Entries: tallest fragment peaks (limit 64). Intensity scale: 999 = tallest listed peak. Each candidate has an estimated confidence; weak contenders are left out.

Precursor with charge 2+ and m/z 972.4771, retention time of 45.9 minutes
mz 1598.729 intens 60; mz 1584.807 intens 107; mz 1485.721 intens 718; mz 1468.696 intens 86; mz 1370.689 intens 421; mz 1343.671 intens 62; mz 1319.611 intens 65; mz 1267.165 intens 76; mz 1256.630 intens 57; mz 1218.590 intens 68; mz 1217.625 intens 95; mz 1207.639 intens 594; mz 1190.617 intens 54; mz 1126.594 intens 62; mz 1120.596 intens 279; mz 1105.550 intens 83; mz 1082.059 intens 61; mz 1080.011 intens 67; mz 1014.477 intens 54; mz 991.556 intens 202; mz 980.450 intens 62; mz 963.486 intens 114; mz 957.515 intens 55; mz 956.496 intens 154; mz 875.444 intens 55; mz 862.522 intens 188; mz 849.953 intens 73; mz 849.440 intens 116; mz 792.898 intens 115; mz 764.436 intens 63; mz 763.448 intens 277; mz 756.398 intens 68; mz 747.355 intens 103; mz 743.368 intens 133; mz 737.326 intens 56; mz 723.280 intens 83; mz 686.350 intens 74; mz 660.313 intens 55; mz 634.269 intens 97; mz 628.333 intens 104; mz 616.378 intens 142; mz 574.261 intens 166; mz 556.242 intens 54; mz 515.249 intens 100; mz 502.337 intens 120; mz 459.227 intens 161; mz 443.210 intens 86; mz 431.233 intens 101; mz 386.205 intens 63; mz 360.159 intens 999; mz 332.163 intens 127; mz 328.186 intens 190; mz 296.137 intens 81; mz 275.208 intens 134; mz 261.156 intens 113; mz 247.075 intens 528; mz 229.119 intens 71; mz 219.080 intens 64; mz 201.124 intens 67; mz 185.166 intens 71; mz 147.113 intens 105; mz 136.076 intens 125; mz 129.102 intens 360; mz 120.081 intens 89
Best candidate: MDLVDYSEEVFNNIKK
Certainty: 0.99
Runners-up: none
Modifications: none; Molecular formula: C86H134N20O29S; Calculated monoisotopic mass: 1942.9346 Da; Error: +2.6 ppm; Share of listed intensity explained: 75%; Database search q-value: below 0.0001; Protein: sulfate adenylyltransferase (Celly_1971, F0RD92); Measured neutral mass: 1942.940 Da; Order not fixed by the main ion series: M1-D2, N13-I14
Annotated peaks: y1 at 147.113, y2 at 275.208, y4 at 502.337, y5 at 616.378, y6 at 763.448, y7 at 862.522, y8 at 991.556, y9 at 1120.596, y10 at 1207.639, y11 at 1370.689, y12 at 1485.721, y12++ at 743.368, y13 at 1584.807, y13++ at 792.898, y14++ at 849.440, b2 at 247.075, b3 at 360.159, b4 at 459.227, b5 at 574.261, b6 at 737.326, y1-H2O at 129.102, y10-NH3 at 1190.617, y12-NH3 at 1468.696, b5-H2O at 556.242, a2 at 219.080, a3 at 332.163, a4 at 431.233, p-H2O++ at 963.486, internal DL-CO at 201.124, internal DL at 229.119, internal DLV at 328.186, immonium F at 120.081, immonium Y at 136.076
Probable co-eluting peptide: AGKEELQTVFDVYDDVTEKIEEDNK (3+), giving y2 at 261.156, b4 at 386.205, b5 at 515.249, b6 at 628.333, y5 at 634.269, y6 at 747.355, y7 at 875.444

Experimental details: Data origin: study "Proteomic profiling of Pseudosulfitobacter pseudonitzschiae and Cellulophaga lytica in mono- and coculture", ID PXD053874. The study's record names Cellulophaga lytica and Pseudosulfitobacter pseudonitzschiae. Recorded for this sample: material: cells from agar colonies; medium: RMAR agar (1.2% agar). Proteolytic enzyme: trypsin. Tandem mass spectra were obtained on Orbitrap Exploris 480 by means of HCD fragmentation.